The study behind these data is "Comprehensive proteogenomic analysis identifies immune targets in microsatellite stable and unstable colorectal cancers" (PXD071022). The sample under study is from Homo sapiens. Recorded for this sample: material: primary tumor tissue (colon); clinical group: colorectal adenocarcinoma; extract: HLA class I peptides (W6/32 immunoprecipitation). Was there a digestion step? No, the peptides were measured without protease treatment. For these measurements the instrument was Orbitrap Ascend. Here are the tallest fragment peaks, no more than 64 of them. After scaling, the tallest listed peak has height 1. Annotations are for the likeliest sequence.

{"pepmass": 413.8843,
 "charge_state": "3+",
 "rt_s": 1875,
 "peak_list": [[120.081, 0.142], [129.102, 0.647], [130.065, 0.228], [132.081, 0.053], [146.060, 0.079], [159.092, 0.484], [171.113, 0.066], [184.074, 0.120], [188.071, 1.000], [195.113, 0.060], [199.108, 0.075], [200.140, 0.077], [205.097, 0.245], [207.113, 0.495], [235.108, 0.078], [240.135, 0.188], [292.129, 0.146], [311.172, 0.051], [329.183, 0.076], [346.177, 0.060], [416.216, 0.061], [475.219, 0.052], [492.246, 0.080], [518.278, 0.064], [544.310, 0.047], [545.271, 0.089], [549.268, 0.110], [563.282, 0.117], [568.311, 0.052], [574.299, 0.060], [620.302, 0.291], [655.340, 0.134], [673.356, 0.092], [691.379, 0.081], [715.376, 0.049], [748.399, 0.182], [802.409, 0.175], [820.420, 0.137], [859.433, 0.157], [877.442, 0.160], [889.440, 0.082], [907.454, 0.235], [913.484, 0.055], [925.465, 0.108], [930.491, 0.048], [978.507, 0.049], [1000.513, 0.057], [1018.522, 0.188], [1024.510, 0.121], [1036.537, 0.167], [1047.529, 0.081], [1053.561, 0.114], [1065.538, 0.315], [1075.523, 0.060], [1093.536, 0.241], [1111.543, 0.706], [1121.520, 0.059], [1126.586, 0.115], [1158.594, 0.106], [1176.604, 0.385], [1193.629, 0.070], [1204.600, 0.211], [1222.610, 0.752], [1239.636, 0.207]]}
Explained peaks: {"y1+": 205.097, "y2+": 292.129, "y4+": 549.268, "y5+": 620.302, "y6+": 748.399, "y7+": 877.442, "y8+": 1024.510, "y9+": 1111.543, "b4+": 492.246, "b6+": 691.379, "b9++": 518.278, "y7-H2O+": 859.433, "y9-H2O+": 1093.536, "b2-NH3+": 199.108, "b3-NH3+": 346.177, "b4-NH3+": 475.219, "b9-NH3+": 1018.522, "precursor+": 1239.636, "internal EKA-H2O": 311.172, "internal EKA": 329.183, "internal AKES": 416.216, "immonium F": 120.081, "immonium W": 159.092}
First choice: KSFEKAKESW
P(correct): 0.99
Theoretical neutral mass: 1238.6295 Da
Precursor mass error: +1.2 ppm
Bond coverage: 8 of 9
Observed mass: 1238.631 Da
Order not fixed by the main ion series: K7-E8